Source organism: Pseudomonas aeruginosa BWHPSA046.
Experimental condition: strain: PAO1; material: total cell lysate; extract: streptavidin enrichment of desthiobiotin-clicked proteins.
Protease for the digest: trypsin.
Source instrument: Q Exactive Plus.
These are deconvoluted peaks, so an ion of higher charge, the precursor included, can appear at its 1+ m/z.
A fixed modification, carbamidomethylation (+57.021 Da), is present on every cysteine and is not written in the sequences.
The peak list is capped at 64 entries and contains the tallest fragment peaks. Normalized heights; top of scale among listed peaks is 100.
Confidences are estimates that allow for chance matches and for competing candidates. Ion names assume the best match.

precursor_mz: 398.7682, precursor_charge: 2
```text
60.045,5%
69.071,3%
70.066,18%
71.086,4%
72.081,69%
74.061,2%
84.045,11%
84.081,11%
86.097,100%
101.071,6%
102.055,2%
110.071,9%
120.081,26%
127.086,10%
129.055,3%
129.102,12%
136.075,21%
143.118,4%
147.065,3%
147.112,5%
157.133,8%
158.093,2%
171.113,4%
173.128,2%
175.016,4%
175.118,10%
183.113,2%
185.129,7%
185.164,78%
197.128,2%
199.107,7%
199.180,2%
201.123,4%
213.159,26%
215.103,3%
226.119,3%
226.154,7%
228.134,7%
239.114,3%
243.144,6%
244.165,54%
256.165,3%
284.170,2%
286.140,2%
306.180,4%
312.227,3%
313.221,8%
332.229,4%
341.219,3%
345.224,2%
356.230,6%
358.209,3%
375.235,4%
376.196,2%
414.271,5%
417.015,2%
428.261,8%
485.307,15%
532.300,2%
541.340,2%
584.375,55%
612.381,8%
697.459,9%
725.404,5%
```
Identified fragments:
  147.11 y1+
  244.17 y2+
  414.27 y4+
  485.31 y5+
  584.38 y6+
  697.46 y7+
  213.16 b2+
  312.23 b3+
  129.10 y1-H2O+
  226.15 y2-H2O+
  185.16 a2+
  143.12 VA-CO internal
  171.11 VA internal
  228.13 VAG internal
  341.22 IVAG internal
  70.07 imm. P
  72.08 imm. V
  84.08 imm. K-NH3
  86.10 imm. L/I
Potential peptides:
* VIVAGLPK - 99%
Modifications: none | Molecular formula: C38H69N9O9 | Mass error: +0.0 ppm | Intensity explained: 67% | Bond coverage: 6 of 7 | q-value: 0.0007 | Protein: Arginine deiminase (arcA, P13981) | Location: 265-272